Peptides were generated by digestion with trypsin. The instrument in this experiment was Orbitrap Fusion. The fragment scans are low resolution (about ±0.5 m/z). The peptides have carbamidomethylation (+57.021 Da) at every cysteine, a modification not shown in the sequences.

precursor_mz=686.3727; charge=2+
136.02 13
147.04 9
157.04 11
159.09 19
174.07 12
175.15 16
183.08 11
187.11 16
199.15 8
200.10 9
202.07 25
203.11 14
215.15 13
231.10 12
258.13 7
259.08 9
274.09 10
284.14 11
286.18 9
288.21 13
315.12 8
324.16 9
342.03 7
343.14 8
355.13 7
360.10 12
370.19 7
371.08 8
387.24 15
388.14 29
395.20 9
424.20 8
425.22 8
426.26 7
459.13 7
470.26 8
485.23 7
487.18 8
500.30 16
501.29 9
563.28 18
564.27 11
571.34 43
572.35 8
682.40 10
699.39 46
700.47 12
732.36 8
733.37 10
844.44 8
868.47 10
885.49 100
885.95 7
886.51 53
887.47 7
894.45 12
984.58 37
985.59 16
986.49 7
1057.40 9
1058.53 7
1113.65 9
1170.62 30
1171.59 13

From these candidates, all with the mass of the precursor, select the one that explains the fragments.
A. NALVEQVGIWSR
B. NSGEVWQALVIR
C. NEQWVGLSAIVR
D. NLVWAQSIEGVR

Best fit: B

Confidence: 99%
Annotated peaks:
157.04	y_1-H2O
159.09	imm W
174.07	a_2
175.15	y_1
202.07	b_2
231.10	a_3
259.08	b_3
288.21	y_2
360.10	a_4
371.08	b_4-NH3
387.24	y_3
388.14	b_4
459.13	a_5
470.26	b_5-NH3
487.18	b_5
500.30	y_4
571.34	y_5
572.35	y_5 isotope
682.40	y_6-NH3
699.39	y_6
700.47	y_6 isotope
844.44	a_8
868.47	y_7-NH3
885.49	y_7
984.58	y_8
985.59	y_8 isotope
1113.65	y_9
1170.62	y_10
1171.59	y_10 isotope